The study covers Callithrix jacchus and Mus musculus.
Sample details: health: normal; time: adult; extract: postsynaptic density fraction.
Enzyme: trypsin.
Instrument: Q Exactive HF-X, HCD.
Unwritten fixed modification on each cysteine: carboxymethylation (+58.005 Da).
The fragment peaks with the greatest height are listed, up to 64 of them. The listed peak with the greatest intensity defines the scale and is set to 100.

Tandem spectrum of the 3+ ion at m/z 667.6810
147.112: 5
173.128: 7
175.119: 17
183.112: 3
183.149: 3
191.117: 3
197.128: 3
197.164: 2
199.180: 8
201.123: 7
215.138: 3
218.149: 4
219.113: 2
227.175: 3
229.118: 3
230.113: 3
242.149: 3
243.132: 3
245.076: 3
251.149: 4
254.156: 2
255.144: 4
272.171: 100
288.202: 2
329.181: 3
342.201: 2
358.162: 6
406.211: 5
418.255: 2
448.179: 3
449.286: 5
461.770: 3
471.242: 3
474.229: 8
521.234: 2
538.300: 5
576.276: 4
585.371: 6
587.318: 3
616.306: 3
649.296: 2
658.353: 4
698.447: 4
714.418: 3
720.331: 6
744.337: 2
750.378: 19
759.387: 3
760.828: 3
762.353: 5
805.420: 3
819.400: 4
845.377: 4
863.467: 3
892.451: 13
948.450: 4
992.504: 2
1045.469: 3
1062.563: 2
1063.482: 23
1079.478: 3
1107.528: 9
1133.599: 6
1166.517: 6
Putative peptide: KLETLLHSMEVAQN(deam)GMAK [probable]
Modified residues: deamidation on N14; Calculated monoisotopic mass: 2000.0071 Da; Precursor error: +7.0 ppm; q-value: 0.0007; Residues the ladder does not order: K1-L6, G15-M16
Assignments:
ion	m/z
y1	147.112
y2	218.149
y4	406.211
y5	521.234
y6	649.296
y7	720.331
y8	819.400
y9	948.450
y10	1079.478
y11	1166.517
b6	698.447
b7++	418.255
b8++	461.770
b16++	892.451
y2-NH3	201.123